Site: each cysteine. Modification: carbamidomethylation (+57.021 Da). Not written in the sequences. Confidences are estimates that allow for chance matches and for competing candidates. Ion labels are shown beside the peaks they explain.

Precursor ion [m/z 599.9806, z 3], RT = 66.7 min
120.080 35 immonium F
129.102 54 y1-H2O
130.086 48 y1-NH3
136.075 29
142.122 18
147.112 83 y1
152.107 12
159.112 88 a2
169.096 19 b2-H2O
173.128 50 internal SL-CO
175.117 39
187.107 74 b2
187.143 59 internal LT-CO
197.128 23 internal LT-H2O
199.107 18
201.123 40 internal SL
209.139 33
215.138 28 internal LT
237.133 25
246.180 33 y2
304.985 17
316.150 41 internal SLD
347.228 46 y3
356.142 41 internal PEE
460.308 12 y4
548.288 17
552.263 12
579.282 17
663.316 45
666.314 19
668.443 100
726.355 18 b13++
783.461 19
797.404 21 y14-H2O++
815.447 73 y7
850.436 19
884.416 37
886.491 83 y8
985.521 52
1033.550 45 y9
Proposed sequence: VSLDVNHFAPEELTVK [99%]
Modifications: none
Molecular formula: C81H128N20O26
Bond coverage: 8 of 15
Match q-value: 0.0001
From protein: Heat shock protein beta-1 (Hspb1, P14602)
Residues: 101-116
Organism: Mus musculus
Neutral mass: 1796.920 Da

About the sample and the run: The sample under study is from Mus musculus. Experimental condition: material: male germ cells; fraction: fraction 2. The protease used was trypsin. Instrument used: Q Exactive HF. Fragmentation used: HCD.